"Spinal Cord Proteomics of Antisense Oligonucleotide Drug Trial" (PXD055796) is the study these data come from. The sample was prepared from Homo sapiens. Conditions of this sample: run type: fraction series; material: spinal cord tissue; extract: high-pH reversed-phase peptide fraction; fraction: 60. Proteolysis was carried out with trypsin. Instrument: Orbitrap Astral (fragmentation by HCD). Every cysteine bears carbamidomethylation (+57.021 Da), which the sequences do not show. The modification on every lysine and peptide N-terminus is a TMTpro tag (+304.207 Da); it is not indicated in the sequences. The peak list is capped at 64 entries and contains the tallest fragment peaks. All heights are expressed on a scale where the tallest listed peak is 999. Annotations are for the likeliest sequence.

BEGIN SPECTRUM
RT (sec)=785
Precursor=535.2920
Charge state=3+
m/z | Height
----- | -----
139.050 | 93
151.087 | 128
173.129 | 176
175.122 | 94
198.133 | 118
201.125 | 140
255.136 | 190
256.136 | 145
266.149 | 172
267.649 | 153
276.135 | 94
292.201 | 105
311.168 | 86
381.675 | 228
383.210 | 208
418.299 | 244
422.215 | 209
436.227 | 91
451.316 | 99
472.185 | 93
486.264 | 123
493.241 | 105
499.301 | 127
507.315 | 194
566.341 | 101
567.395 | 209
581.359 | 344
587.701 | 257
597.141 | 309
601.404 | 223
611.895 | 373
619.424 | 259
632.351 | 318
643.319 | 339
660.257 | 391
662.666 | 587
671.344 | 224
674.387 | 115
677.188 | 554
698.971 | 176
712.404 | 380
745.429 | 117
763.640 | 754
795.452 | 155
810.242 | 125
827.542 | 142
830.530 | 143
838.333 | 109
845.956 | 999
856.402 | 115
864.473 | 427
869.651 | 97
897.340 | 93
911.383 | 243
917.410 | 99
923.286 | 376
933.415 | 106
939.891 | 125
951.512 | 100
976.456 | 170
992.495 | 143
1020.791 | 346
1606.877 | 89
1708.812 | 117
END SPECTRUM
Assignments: y1 = 175.12, b1 = 418.30, y3 = 436.23, b2 = 581.36, y5 = 632.35, b3 = 712.40, y6 = 745.43
First choice: LYMM(ox)LPVFNR
Certainty: 90%
Modified residues: oxidation on M4
Monoisotopic mass: 1602.8587 Da
Error: -2.8 ppm
Bond coverage: 7 of 9
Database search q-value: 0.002
Source protein: WD repeat and FYVE domain-containing protein 3 (WDFY3, Q8IZQ1)
Position in protein: 51-60
Protein's organism: Homo sapiens
Precursor neutral mass: 1602.854 Da
Order not shown by the fragments: P6-V7, F8-N9